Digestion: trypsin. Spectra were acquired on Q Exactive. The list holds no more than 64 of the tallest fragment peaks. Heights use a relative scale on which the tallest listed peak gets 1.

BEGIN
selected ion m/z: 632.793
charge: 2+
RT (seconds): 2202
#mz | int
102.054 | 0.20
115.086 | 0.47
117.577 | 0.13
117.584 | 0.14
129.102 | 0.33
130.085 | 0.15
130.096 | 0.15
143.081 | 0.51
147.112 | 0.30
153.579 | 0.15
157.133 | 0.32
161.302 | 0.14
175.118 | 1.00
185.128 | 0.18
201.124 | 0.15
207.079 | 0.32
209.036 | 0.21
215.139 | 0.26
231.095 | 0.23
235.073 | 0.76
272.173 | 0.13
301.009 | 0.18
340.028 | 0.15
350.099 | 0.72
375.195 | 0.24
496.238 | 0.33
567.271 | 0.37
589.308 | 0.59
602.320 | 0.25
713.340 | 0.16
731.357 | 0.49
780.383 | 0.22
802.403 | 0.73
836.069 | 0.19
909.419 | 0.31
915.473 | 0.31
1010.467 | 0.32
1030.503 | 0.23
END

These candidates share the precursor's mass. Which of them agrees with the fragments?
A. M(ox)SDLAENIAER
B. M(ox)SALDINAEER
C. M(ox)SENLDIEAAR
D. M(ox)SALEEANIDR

Choose A, M(ox)SDLAENIAER.

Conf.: 0.99
Peak identities: imm(E) = 102.054, internal LA-CO = 157.133, y1+ = 175.118, internal LA = 185.128, a2+ = 207.079, b2+ = 235.073, b3+ = 350.099, y3+ = 375.195, y5+ = 602.320, y6+ = 731.357, y7+ = 802.403, y8+ = 915.473, y9+ = 1030.503
Another precursor seems to contribute: AALTENVAYGEK/2 at m/z 633.32, with b2+ = 143.081, y1+ = 147.112, y4+ = 496.238, y5+ = 567.271, y7+ = 780.383, y8+ = 909.419, y9+ = 1010.467